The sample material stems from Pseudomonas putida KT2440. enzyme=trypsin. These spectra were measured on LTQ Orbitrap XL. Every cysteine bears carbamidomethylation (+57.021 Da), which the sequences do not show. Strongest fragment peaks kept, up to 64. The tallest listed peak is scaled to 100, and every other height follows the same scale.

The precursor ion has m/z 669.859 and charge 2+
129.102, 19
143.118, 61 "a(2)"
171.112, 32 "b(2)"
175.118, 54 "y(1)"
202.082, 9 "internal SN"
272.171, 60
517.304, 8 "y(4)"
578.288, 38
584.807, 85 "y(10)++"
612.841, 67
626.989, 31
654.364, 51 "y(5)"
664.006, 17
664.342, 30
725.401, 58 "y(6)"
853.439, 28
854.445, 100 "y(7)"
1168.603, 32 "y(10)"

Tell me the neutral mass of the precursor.
The value is 1337.703 Da, the product of (m/z − 1.00728) and 2.

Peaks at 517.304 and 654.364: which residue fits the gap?
The residue matching the gap of 137.060 is histidine (H), residue mass 137.059.

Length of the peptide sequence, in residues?
The peptide has 12 residues.

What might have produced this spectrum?
1) AVSNLEAHLQTR (99%)